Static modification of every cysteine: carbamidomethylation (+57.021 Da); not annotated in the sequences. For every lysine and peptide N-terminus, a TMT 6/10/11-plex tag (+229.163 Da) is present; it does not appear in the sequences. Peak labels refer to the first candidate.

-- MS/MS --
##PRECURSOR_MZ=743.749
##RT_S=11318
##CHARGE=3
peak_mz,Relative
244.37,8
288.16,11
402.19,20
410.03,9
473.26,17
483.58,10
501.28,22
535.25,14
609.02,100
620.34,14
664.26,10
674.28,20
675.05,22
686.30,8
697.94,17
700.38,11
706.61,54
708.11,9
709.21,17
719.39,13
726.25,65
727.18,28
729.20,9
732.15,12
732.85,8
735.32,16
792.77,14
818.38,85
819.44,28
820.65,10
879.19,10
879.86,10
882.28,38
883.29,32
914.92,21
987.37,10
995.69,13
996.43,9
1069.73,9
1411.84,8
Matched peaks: [(609.02, "b(10)-H2O^2"), (818.38, "b(6)"), (706.61, "y(12)^2"), (882.28, "y(7)"), (819.44, "b(6) iso1"), (914.92, "b(15)^2"), (402.19, "y(3)"), (674.28, "b(11)^2"), (473.26, "y(4)"), (735.32, "y(6)"), (535.25, "b(3)"), (620.34, "y(5)"), (995.69, "y(8)"), (719.39, "b(5)"), (288.16, "y(2)"), (879.19, "b(14)^2"), (1411.84, "y(12)")]
Interpretation: TFGLAVPATFLFDFANLR
Probability correct: 0.99
Other contenders: nothing close
Mods: only the fixed ones; Chemical formula: C105[13C]4H162N23[15N]O26; Intensity explained: 58%; Bonds covered: 10 of 17; Protein match: Narbonolide/10-deoxymethynolide synthase PikA1 (PAPYR_8948, A0ABQ8U9J5); Position in protein: 2748-2765; Species: Paratrimastix pyriformis; Precursor neutral mass: 2228.225 Da

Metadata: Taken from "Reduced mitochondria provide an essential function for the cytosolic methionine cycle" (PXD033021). Sample organism: Paratrimastix pyriformis. The protease used was trypsin. Fragment spectra were generated by CID and measured on Orbitrap Fusion. Low-resolution MS/MS; allow 0.5 m/z on fragment masses.